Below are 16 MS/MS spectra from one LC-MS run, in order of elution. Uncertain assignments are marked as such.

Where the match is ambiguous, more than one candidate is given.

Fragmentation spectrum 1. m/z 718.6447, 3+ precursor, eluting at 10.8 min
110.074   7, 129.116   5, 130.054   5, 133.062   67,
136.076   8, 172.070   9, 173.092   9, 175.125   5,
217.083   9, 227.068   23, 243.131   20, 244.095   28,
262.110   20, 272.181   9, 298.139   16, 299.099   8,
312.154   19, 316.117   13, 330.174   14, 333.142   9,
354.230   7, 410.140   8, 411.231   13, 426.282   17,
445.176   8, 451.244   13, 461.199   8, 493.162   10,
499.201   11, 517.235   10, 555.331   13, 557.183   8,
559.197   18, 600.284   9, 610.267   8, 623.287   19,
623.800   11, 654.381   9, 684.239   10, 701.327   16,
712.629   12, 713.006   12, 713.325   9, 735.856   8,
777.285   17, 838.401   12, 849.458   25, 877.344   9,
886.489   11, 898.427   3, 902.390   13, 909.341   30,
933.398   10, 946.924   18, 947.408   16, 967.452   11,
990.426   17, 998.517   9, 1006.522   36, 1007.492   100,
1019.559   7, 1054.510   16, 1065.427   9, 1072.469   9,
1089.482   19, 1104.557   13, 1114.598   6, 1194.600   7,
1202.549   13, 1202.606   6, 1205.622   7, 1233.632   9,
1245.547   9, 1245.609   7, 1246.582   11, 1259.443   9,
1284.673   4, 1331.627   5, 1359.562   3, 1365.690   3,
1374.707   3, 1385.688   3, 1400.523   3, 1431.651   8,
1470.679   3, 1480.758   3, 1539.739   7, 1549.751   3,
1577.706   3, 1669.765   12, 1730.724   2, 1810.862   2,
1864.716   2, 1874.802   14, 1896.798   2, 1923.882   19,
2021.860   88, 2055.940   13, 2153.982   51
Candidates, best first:
1. NGGSEM(ox)VEGLVRPQS(ph)PSAEN - near certain
Bonds covered: 11 of 19
Specificity: one end was not made by the enzyme
Ion assignments: 133.062: y1; 172.070: b2; 244.095: y2-H2O; 262.110: y2; 299.099: b4-NH3; 316.117: y3-NH3; 333.142: y3; 426.282: internal GLVR; 445.176: b5; 517.235: y5; 623.287: b12²⁺; 684.239: y6; 712.629: p-H2O³⁺; 735.856: b14²⁺; 877.344: b9; 902.390: b17-H2O²⁺; 909.341: y8; 946.924: b18²⁺; 967.452: y9-H3PO4; 990.426: b10; 1065.427: y9; 1072.469: b11-NH3; 1089.482: b11; 1245.609: b12; 1365.690: y13-H3PO4; 1470.679: b14; 1539.739: b15-H3PO4; 1874.802: b18-H2O; 1923.882: b19-H3PO4; 2021.860: b19

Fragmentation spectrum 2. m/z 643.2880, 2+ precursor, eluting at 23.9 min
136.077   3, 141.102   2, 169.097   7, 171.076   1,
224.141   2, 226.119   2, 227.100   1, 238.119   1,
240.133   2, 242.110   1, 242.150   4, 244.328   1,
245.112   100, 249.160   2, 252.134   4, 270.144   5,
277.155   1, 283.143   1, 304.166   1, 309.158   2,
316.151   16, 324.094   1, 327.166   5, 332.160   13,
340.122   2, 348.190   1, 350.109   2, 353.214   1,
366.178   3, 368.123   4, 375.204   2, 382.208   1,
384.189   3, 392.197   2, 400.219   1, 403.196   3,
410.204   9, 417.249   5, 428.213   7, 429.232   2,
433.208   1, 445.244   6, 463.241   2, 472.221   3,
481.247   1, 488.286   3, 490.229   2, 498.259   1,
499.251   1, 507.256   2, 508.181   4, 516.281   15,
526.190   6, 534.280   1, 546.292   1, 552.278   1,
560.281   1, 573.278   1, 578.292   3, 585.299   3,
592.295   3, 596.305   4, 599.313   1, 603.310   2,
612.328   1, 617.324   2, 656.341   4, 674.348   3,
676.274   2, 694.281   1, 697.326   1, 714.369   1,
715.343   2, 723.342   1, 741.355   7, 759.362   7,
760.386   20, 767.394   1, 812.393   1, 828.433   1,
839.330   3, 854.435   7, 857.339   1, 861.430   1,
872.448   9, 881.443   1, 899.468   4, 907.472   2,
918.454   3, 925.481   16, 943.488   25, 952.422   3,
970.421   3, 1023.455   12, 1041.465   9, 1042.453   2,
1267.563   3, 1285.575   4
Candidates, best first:
1. S(ph)TVGTPAYIAPE - likely
2. ST(ph)VGTPAYIAPE - long shot
Same sequence; the site is what is uncertain.
Ion assignments (best match): 136.077: imm. Y; 141.102: internal PA-CO; 169.097: internal PA; 171.076: b2-H3PO4; 227.100: y2-H2O; 245.112: y2; 249.160: internal YI-CO; 270.144: b3-H3PO4; 277.155: internal YI; 316.151: y3; 327.166: b4-H3PO4; 332.160: internal PAY; 340.122: a3; 348.190: internal AYI; 350.109: b3-H2O; 368.123: b3; 428.213: b5-H3PO4; 429.232: y4; 433.208: internal TPAY; 445.244: internal PAYI; 508.181: b5-H2O; 516.281: internal PAYIA; 526.190: b5; 592.295: y5; 596.305: b7-H3PO4; 676.274: b7-H2O; 694.281: b7; 759.362: b8-H3PO4; 760.386: y7; 839.330: b8-H2O; 857.339: b8; 861.430: y8; 872.448: b9-H3PO4; 918.454: y9; 943.488: b10-H3PO4; 952.422: b9-H2O; 970.421: b9; 1023.455: b10-H2O; 1041.465: b10; 1285.575: p

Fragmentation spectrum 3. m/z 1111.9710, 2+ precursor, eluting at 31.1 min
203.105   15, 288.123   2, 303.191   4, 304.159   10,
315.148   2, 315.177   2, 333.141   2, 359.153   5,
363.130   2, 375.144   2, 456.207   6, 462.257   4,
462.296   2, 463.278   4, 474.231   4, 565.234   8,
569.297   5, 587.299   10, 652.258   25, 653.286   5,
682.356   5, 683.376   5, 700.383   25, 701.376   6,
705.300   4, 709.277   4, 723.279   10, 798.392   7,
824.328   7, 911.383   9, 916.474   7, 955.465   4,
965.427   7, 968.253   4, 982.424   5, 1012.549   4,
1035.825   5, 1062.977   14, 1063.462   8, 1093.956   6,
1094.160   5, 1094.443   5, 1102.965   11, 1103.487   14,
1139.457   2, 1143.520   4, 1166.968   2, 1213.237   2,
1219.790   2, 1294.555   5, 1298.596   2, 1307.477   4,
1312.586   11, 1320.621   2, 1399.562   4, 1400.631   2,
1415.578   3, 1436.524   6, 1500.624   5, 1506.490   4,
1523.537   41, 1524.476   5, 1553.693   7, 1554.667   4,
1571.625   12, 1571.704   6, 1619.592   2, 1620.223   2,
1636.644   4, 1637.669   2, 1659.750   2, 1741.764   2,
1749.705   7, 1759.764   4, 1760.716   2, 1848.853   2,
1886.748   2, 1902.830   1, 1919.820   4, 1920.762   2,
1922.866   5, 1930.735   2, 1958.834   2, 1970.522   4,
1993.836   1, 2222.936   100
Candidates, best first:
1. TDASVLISEGS(ph)TASTASTC(cam)TPS - very likely
2. TDASVLISEGST(ph)ASTASTC(cam)TPS - long shot
Same sequence; the site is what is uncertain.
Bonds covered: 15 of 21
Specificity: one end was not made by the enzyme
Ion assignments (best match): 203.105: y2; 288.123: b3; 375.144: b4; 456.207: b5-H2O; 565.234: y5; 569.297: b6-H2O; 587.299: b6; 652.258: y6; 700.383: b7; 705.300: y7-H2O; 911.383: y9; 916.474: b9; 955.465: b10-H2O; 982.424: y10; 1062.977: p-H3PO4²⁺; 1102.965: p-H2O²⁺; 1294.555: b13-H2O; 1307.477: y13; 1312.586: b13; 1436.524: y14; 1500.624: b15; 1523.537: y15; 1553.693: b16-H2O; 1571.704: b16; 1636.644: y16; 1741.764: b18-H2O; 1749.705: y17; 1759.764: b18; 1919.820: b19; 1922.866: b20-H3PO4; 2222.936: p

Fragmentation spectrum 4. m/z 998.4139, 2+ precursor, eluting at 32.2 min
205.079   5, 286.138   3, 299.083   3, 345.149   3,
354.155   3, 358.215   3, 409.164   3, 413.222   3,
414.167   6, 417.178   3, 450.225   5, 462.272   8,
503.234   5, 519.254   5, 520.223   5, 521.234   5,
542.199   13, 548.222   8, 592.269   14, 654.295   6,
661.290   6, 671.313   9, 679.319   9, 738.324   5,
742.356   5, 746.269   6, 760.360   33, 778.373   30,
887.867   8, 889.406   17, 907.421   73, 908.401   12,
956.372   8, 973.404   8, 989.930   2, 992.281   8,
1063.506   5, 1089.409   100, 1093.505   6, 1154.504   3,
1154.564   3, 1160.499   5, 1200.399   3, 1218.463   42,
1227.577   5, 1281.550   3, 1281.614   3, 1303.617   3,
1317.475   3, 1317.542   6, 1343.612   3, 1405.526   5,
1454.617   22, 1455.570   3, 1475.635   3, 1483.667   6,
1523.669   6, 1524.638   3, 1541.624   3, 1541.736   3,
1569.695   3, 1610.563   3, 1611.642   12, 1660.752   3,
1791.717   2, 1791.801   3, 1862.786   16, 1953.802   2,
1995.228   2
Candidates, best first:
1. FGASSAASVEPSS(ph)PVSSYAD - likely
2. FGASSAASVEPS(ph)SPVSSYAD - long shot
Same sequence; the site is what is uncertain.
Ion assignments (best match): 205.079: y2; 345.149: b4-H2O; 503.234: b6-H2O; 521.234: b6; 542.199: y5; 592.269: b7; 661.290: b8-H2O; 738.324: y7; 760.360: b9-H2O; 778.373: b9; 889.406: b10-H2O; 907.421: b10; 1089.409: y10; 1160.499: b13-H3PO4; 1218.463: y11; 1317.542: y12; 1454.617: b15; 1523.669: b16-H2O; 1541.624: b16; 1791.717: b18; 1862.786: b19

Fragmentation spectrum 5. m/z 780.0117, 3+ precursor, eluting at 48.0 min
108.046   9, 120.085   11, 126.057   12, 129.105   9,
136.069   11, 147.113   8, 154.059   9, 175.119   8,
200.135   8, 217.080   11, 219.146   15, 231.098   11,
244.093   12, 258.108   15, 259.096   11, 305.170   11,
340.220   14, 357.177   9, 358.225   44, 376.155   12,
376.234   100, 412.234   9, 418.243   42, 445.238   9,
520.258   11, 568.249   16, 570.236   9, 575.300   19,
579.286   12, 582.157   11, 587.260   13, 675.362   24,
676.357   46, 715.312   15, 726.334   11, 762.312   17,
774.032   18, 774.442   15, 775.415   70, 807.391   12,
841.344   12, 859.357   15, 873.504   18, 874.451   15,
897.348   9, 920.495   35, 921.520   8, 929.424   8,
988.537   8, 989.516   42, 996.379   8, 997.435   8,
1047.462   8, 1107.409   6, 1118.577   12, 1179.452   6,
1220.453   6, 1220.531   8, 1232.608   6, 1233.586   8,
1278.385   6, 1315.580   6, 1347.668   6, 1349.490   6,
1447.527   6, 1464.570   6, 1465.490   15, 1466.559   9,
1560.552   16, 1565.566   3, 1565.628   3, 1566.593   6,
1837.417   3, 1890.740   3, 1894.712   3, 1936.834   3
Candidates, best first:
1. VFSSM(ox)FGSSC(cam)NEDVVTEQ(deam)VAK - very likely
Bonds covered: 10 of 20
Ion assignments: 147.113: y1; 219.146: a2; 568.249: b5; 575.300: y5; 676.357: y6; 715.312: b6; 775.415: y7; 841.344: b8-H2O; 859.357: b8; 989.516: y9; 1118.577: y10; 1220.453: b11; 1232.608: y11; 1349.490: b12; 1447.527: b13-NH3

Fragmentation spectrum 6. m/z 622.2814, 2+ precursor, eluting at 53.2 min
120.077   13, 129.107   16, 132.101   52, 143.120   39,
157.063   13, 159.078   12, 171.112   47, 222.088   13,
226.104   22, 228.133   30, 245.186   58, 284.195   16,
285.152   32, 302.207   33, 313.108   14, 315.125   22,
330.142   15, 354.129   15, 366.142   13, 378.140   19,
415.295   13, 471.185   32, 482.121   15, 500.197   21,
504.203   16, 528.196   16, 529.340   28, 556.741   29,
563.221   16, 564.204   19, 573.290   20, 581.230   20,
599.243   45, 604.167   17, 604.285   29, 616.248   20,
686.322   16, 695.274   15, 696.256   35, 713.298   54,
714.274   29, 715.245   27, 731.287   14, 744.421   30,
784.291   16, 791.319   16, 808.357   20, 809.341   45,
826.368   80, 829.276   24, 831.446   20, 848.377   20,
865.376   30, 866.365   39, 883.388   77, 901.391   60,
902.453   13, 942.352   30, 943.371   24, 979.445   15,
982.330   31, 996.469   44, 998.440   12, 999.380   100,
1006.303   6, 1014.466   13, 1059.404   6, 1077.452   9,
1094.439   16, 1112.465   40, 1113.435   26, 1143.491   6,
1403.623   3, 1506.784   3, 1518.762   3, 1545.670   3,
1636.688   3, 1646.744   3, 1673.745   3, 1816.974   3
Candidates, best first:
1. GTS(ph)SSSQNIGLL - toss-up
2. GTSS(ph)SSQNIGLL - long shot
3. GTSSS(ph)SQNIGLL - long shot
Same sequence; the site is what is uncertain.
Ion assignments (best match): 132.101: y1; 159.078: b2; 245.186: y2; 284.195: y3-H2O; 302.207: y3; 315.125: b4-H3PO4; 330.142: internal SQN; 415.295: y4; 482.121: b5-H2O; 529.340: y5; 573.290: p-H3PO4²⁺; 731.287: b8-H3PO4; 744.421: y7; 829.276: b8; 831.446: y8; 901.391: b10-H3PO4; 942.352: b9; 999.380: b10; 1014.466: b11-H3PO4; 1094.439: b11-H2O; 1112.465: b11

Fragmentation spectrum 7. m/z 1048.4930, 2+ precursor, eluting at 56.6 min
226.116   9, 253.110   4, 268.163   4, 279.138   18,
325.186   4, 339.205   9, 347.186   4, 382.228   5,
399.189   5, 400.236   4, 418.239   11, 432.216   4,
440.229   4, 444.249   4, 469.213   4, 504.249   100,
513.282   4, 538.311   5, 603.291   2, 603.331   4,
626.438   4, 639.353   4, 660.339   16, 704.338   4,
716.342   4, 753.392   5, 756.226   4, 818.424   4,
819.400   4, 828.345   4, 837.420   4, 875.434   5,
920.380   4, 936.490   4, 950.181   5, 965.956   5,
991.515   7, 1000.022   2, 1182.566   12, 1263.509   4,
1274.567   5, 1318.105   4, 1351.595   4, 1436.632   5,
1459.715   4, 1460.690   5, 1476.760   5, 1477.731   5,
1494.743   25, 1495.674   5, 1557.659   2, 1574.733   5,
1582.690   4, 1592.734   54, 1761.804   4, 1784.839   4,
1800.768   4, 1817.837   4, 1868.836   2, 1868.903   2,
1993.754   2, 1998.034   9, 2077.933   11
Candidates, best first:
1. QLAPQTNS(ph)LSTGGTGVPQLM(ox) - toss-up
2. QLAPQTNSLS(ph)TGGTGVPQLM(ox) - long shot
3. QLAPQTNSLST(ph)GGTGVPQLM(ox) - long shot
Same sequence; the site is what is uncertain.
Ion assignments (best match): 279.138: y2; 325.186: internal VPQ; 339.205: internal PQL; 504.249: y4; 639.353: b6; 660.339: y6; 753.392: b7; 818.424: y8; 875.434: y9; 920.380: b8; 1436.632: b14; 1460.690: y15-H3PO4; 1494.743: b16-H3PO4; 1574.733: b16-H2O; 1592.734: b16; 1817.837: b18

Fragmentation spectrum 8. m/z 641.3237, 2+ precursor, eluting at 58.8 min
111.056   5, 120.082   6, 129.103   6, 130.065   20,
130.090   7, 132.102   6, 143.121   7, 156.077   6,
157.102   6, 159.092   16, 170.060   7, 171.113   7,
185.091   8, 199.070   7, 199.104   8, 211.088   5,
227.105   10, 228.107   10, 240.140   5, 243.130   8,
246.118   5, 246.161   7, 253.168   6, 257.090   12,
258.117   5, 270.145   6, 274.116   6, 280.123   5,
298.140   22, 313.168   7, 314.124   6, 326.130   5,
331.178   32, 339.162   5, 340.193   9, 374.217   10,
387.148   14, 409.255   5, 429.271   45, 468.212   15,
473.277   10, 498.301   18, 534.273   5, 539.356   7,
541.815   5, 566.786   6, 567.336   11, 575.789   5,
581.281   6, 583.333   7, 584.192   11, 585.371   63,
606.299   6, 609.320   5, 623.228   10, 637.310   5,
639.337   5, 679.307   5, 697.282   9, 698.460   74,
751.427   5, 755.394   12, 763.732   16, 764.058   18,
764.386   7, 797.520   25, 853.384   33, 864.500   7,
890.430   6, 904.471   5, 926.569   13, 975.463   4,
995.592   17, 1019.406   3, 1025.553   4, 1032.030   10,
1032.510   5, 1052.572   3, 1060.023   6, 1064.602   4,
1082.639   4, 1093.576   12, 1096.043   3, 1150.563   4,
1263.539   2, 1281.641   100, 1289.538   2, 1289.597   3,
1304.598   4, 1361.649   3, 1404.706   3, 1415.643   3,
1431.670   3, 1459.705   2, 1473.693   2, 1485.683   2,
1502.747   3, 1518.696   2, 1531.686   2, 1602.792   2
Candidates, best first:
1. TSS(ph)EVIRPSLL - near certain
Bonds covered: 7 of 10
Specificity: one end was not made by the enzyme
Ion assignments: 132.102: y1; 387.148: b4-H3PO4; 429.271: y4; 498.301: y9-H3PO4²⁺; 541.815: y10-H3PO4²⁺; 575.789: b10²⁺; 584.192: b5; 585.371: y5; 697.282: b6; 698.460: y6; 755.394: b7-H3PO4; 797.520: y7; 853.384: b7; 926.569: y8; 995.592: y9-H3PO4; 1052.572: b10-H3PO4; 1082.639: y10-H3PO4; 1093.576: y9; 1150.563: b10; 1281.641: p

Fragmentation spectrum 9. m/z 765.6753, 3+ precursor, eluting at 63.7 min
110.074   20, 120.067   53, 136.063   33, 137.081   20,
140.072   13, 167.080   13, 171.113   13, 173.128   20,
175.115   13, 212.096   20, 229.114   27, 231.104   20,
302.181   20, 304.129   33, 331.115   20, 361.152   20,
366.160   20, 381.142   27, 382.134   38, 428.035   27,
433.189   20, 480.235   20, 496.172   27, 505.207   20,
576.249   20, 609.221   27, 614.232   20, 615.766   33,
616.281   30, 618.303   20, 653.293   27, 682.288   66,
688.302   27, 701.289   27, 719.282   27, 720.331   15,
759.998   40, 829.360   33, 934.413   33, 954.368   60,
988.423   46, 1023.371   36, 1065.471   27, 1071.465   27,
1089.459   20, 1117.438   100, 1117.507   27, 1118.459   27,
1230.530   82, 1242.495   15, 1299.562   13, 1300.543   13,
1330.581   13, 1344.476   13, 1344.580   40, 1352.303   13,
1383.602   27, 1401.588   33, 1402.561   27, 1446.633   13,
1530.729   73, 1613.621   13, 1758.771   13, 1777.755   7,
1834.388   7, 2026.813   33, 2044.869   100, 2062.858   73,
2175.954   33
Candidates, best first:
1. TEDINHEDYLNGPNESFSIT - likely
Ion assignments: 110.074: imm. H; 120.067: y1; 382.134: internal HED; 615.766: b10²⁺; 701.289: b12²⁺; 759.998: p-NH3³⁺; 934.413: y9-NH3; 954.368: b8; 988.423: b17²⁺; 1065.471: y10; 1117.438: b9; 1230.530: b10; 1344.580: b11; 1383.602: b12-H2O; 1401.588: b12; 2044.869: b18-H2O; 2062.858: b18; 2175.954: b19

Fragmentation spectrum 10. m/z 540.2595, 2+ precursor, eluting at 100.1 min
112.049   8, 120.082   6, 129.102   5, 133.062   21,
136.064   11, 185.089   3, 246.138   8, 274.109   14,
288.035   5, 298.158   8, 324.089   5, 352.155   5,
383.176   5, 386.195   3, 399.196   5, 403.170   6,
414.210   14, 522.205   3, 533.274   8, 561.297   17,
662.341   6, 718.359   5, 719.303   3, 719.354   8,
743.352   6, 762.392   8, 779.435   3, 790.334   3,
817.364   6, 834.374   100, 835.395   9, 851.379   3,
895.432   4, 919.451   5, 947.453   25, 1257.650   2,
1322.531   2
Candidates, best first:
1. RGEAFTGDLN - toss-up
Ion assignments: 120.082: imm. F; 133.062: y1; 414.210: b4; 719.354: b7; 817.364: b8-NH3; 834.374: b8; 947.453: b9

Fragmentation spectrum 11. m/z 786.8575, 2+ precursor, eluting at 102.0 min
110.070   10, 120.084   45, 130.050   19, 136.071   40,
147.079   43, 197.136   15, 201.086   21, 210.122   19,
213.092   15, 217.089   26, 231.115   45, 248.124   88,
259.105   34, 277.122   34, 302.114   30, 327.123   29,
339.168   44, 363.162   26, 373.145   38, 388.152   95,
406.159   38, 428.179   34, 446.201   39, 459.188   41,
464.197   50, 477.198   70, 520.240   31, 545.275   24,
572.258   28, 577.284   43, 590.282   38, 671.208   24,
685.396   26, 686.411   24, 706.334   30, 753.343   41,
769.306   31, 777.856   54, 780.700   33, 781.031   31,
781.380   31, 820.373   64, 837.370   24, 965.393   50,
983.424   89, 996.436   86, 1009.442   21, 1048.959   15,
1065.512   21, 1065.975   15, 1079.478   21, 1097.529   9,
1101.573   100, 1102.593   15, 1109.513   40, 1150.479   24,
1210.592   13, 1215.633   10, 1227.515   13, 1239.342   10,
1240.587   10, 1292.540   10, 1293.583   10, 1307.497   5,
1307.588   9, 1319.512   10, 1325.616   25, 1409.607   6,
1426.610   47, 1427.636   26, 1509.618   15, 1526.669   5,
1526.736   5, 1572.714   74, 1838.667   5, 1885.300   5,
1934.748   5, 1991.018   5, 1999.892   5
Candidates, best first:
1. EFEAIYNELTDTQ - near certain
Bonds covered: 10 of 12
Specificity: one end was not made by the enzyme
Ion assignments: 120.084: imm. F; 130.050: y1-NH3; 147.079: y1; 201.086: internal EA; 248.124: y2; 259.105: b2-H2O; 277.122: b2; 388.152: b3-H2O; 406.159: b3; 459.188: b4-H2O; 464.197: y4; 477.198: b4; 520.240: internal IYNE; 577.284: y5; 590.282: b5; 706.334: y6; 753.343: b6; 777.856: p-H2O²⁺; 820.373: y7; 983.424: y8; 996.436: b8; 1079.478: y9-NH3; 1109.513: b9; 1307.588: b11-H2O; 1409.607: b12-NH3; 1426.610: b12; 1572.714: p

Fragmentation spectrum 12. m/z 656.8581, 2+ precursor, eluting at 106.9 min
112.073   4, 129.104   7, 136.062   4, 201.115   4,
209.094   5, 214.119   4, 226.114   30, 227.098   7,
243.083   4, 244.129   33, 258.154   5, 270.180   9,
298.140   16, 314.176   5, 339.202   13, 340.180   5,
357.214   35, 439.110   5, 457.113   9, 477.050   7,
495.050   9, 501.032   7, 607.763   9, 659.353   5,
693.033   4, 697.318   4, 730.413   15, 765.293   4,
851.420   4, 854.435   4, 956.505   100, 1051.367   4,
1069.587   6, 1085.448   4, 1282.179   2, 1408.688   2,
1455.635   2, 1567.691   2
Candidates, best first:
1. DKIPEAIAEAQK - toss-up
2. LHTGVGMIFLPQ - long shot
More than one sequence is compatible with the scan.
Ion assignments (best match): 129.104: y1-H2O; 244.129: b2; 298.140: internal PEA; 339.202: b3-H2O; 357.214: b3; 730.413: y7; 956.505: y9; 1069.587: y10

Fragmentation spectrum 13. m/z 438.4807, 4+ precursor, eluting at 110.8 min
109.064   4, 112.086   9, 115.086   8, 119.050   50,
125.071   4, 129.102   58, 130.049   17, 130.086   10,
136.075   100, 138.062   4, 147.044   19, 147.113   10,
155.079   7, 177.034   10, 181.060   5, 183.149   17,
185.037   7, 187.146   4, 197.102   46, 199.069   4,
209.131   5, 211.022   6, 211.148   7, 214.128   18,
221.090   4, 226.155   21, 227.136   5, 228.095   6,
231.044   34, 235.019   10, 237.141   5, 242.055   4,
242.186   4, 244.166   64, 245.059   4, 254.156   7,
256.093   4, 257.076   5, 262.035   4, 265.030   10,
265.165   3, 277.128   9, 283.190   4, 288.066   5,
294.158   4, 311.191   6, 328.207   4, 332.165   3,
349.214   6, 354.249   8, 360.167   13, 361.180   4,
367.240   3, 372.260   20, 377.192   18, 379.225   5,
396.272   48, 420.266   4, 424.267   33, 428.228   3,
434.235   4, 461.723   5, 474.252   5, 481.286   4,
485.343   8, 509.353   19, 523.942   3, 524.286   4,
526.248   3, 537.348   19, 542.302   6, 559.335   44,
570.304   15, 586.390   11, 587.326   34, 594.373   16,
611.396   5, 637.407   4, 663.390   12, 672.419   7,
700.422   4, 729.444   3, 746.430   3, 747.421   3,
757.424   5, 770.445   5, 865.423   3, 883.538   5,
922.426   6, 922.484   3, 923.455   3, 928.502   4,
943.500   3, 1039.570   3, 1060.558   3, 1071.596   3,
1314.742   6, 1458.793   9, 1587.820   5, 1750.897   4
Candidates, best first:
1. YGRPLLGC(gsh)TIKPK - very likely
Bonds covered: 12 of 12
Ion assignments: 112.086: imm. R-NH3; 129.102: y1-H2O; 130.086: y1-NH3; 136.075: imm. Y; 147.113: y1; 221.090: b2; 226.155: y2-H2O; 227.136: y2-NH3; 244.166: y2; 332.165: y6³⁺; 354.249: y3-H2O; 360.167: b3-NH3; 372.260: y3; 377.192: b3; 379.225: b7²⁺; 424.267: internal GRPL; 474.252: b4; 485.343: y4; 526.248: y7²⁺; 559.335: a5; 570.304: b5-NH3; 586.390: y5; 587.326: b5; 672.419: a6; 700.422: b6; 729.444: a7; 757.424: b7; 1587.820: y12; 1750.897: p

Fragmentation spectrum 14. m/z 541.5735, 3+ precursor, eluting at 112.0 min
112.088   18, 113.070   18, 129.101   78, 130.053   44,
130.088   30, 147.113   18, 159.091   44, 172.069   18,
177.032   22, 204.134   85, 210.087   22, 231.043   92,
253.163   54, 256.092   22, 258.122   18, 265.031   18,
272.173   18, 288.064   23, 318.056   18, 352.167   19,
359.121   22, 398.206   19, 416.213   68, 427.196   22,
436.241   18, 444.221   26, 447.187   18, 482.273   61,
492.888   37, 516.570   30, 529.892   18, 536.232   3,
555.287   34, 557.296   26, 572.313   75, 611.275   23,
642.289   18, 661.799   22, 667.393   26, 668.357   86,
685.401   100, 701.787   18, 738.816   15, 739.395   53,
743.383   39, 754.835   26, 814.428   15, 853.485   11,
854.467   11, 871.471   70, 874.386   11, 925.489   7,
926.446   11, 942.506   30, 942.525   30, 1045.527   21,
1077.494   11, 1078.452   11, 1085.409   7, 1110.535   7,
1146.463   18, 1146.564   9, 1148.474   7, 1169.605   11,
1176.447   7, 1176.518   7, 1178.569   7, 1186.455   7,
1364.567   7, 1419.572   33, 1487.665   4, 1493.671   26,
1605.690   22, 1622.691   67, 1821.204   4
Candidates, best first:
1. NGTC(gsh)AWLRPDGK - very likely
Bonds covered: 9 of 11
Ion assignments: 112.088: imm. R-NH3; 129.101: y1-H2O; 130.088: y1-NH3; 147.113: y1; 159.091: imm. W; 172.069: b2; 204.134: y2; 256.092: b3-NH3; 398.206: y4-H2O; 416.213: y4; 436.241: y7²⁺; 482.273: internal LRPD; 555.287: y5-NH3; 572.313: y5; 667.393: y6-H2O; 685.401: y6; 701.787: b10-NH3²⁺; 738.816: b11²⁺; 754.835: y11²⁺; 854.467: y7-NH3; 871.471: y7; 925.489: y8-NH3; 942.506: y8; 1419.572: b10; 1622.691: p

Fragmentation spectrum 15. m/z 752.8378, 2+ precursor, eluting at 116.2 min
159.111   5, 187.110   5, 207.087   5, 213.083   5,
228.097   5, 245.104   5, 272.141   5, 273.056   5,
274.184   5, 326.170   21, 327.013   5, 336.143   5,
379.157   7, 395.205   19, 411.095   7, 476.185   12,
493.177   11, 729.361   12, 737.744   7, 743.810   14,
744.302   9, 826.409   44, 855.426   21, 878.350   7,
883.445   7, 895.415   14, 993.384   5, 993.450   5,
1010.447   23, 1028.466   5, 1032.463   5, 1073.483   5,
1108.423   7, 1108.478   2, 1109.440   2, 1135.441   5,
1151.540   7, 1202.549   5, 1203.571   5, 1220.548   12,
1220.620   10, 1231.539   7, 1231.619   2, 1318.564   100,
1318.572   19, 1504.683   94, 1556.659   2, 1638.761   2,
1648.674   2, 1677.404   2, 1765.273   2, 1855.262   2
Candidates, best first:
1. SVPLDS(ph)PPRPSSAD - likely
Ion assignments: 159.111: a2; 187.110: b2; 326.170: internal PLD; 729.361: y7; 826.409: y8; 895.415: y9-H3PO4; 993.384: y9; 1010.447: y10-H3PO4; 1108.423: y10; 1318.564: y12

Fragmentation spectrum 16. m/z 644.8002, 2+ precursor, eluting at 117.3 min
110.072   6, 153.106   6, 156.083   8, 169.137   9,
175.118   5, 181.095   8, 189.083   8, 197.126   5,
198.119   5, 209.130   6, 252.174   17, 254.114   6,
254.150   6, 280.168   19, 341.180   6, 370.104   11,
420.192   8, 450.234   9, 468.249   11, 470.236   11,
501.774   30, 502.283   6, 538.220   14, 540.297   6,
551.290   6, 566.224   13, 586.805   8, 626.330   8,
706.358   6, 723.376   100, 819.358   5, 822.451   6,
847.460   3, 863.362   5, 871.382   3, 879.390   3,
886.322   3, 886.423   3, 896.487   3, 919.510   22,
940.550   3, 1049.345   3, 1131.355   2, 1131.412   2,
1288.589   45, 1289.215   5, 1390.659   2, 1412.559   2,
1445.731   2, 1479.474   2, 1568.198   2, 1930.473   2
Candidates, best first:
1. STT(ph)PVPGVSNLH - likely
Ion assignments: 110.072: imm. H; 254.150: internal VPG; 370.104: b3; 468.249: b5-H3PO4; 470.236: y4; 501.774: y10-H3PO4²⁺; 551.290: y5-H2O; 566.224: b5; 626.330: y6; 706.358: y7-NH3; 723.376: y7; 819.358: b8; 822.451: y8; 919.510: y9

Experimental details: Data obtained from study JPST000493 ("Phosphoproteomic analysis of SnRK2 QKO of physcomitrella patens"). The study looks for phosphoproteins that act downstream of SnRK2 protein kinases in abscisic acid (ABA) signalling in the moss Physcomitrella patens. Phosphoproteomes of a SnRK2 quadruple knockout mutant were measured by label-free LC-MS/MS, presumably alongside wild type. Digestion enzyme: trypsin. Acquisition was done on TripleTOF 5600.